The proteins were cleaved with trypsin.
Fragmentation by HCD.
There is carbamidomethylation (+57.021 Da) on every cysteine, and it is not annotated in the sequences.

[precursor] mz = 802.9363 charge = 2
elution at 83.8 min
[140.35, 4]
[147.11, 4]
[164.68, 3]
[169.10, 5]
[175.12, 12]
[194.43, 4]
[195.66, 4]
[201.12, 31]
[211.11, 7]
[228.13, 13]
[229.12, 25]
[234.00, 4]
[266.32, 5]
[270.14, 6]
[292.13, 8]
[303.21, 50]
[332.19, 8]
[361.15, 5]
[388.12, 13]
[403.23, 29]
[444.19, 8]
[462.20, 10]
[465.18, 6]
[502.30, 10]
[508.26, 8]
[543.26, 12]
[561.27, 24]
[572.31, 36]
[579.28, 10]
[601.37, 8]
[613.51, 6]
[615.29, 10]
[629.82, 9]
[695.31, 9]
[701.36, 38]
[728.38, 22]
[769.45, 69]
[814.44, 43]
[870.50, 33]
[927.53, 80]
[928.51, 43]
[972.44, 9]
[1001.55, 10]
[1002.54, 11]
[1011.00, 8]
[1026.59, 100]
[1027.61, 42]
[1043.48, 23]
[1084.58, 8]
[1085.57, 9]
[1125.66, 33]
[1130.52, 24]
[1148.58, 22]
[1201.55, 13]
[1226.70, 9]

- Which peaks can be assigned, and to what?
  1026.59 (y(9)) | 927.53 (y(8)) | 303.21 (y(2)) | 814.44 (y(7)) | 701.36 (y(6)) | 572.31 (y(5)) | 1125.66 (y(10)) | 201.12 (internal TV) | 561.27 (b(6)-18) | 175.12 (y(1)) | 462.20 (b(5)-18) | 579.28 (b(6)) | 1226.70 (y(11)) | 292.13 (b(3)) | 361.15 (b(4)-18)

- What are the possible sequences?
  AGYSTVVLIEGPDKR
Certainty: confident
Not ruled out: n/a
Apparently also in the isolation window: EVVQM(+15.99)MTPAVVAANK (2+, m/z 802.41): 147.11 (y(1)) | 229.12 (b(2)) | 332.19 (y(3)) | 403.23 (y(4)) | 502.30 (y(5)) | 601.37 (y(6)) | 769.45 (y(8)) | 870.50 (y(9)) | 1001.55 (y(10)) | 1148.58 (y(11))